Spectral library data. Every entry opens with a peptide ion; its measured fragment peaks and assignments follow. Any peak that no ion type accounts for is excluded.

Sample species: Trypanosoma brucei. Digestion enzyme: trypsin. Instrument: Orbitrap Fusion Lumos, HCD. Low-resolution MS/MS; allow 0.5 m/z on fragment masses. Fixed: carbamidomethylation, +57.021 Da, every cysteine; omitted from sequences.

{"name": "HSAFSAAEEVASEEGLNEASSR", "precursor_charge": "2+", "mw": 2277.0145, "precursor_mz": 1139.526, "m_z": [1130.88,225.17,1249.67,1677.85,1835.88,296.26,1250.64,1678.86,1477.76,1348.74,1606.75,1178.56,833.43,1478.83,1836.92,801.41,758.39,1607.80,443.20,962.48,672.39,420.22,1029.56,1749.92,1983.04,1748.89,1179.61,175.13,415.33,1100.53,601.28], "height": [100,91,74,57,46,46,46,44,44,44,41,40,40,39,39,38,38,33,32,31,31,29,29,27,27,26,26,25,25,25,23], "assignment": ["precursor-18(2+)","b2","y12","y16","y18","b3","y12+i","y16+i","y14","y13","y15","y11","y8","y14+i","y18+i","b8","y7-18","y15+i","b4","y9","b7","y4","b10","y17+i","y19","y17","y11+i","y1","a4","b11","b6"]}
Certainty: very strong, 99%

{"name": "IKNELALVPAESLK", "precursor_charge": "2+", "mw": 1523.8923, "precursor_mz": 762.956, "m_z": [644.43,129.23,927.63,147.16,645.45,743.47,242.18,856.55,347.27,1283.83,1040.70,356.29,928.63,1284.81], "height": [100,55,32,25,25,25,20,20,18,17,16,14,13,12], "assignment": ["y6","y1-18","y9","y1","y6+i","y7","b2","y8","y3","y12","y10","b3","y9+i","y12+i"]}
Certainty: very strong, 99%